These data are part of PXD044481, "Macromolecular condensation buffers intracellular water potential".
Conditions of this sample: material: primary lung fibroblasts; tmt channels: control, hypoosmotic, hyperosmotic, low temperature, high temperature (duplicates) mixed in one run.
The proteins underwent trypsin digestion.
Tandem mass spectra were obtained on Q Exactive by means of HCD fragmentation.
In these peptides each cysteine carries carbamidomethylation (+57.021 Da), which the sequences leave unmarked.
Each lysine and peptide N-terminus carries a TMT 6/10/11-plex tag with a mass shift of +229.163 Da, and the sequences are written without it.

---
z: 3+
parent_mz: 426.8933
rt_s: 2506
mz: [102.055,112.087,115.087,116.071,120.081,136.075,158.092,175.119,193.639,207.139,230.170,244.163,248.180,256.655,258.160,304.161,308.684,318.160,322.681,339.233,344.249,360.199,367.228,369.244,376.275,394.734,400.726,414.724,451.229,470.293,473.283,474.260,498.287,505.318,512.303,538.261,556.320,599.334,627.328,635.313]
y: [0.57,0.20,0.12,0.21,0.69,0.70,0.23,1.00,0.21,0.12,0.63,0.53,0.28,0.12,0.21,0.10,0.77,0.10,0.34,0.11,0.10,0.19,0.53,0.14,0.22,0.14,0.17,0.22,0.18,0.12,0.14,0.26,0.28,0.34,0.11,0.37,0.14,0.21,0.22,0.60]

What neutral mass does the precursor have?
1277.658 Da, obtained as 3 × (m/z − 1.00728).

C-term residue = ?
That is arginine (R).

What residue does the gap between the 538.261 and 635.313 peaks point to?
Gap of 97.052 observed, consistent with residue mass 97.053 for proline (P).

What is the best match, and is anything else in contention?
REEPSFER, very strong, 99%

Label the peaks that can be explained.
ion	m/z
y1	175.119
Imm-F	120.081
intact tag	230.170
y5	635.313
Imm-E	102.055
y4	538.261
b3²⁺	322.681
b2-NH3	498.287
y1-NH3	158.092
b3-NH3	627.328
b5²⁺	414.724
b1²⁺	193.639
b2²⁺	258.160
Imm-R-NH3	112.087
y3	451.229
y2	304.161
y5²⁺	318.160

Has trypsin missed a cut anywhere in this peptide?
Cleavage did not occur after R1; the total is 1.

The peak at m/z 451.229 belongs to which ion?
The ion y3 gives the peak at m/z 451.229; it corresponds to the last 3 residues (FER), charge 1+.

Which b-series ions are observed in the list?
b1, b2, b3 and b5.

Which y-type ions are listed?
y1, y2, y3, y4 and y5.